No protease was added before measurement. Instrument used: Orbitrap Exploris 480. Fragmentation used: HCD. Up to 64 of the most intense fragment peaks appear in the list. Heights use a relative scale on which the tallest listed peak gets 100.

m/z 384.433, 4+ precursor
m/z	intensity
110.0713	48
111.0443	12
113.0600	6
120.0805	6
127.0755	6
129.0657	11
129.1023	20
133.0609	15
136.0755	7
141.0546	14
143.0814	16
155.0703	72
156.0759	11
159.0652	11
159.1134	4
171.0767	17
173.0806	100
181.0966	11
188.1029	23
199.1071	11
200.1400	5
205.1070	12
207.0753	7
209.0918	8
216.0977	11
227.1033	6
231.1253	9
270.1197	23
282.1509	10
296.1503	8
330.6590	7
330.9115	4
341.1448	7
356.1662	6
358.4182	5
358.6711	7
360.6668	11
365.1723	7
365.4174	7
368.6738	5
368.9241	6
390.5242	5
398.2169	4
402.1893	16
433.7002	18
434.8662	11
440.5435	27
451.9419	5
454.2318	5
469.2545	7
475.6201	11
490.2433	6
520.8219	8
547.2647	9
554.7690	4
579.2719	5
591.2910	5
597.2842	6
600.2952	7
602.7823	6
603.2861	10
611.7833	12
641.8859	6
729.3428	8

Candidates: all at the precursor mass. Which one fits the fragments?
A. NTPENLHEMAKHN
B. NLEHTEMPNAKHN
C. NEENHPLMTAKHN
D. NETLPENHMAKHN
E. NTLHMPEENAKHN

Choose A, NTPENLHEMAKHN.

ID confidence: firm, 99%
Fragment assignments: 110.07 -> immonium H; 133.06 -> y1; 188.10 -> a2; 216.10 -> b2; 270.12 -> y2; 330.66 -> y11⁴⁺; 330.91 -> y11⁴⁺+i; 341.14 -> int(PEN); 356.17 -> y6-H2O²⁺; 365.17 -> y6²⁺; 398.22 -> y3; 433.70 -> y7²⁺; 440.54 -> y11³⁺; 454.23 -> int(PENL); 469.25 -> y4; 490.24 -> y8²⁺; 547.26 -> y9²⁺; 591.29 -> int(PENLH); 600.30 -> y5; 602.78 -> y10-H2O²⁺; 611.78 -> y10²⁺; 729.34 -> y6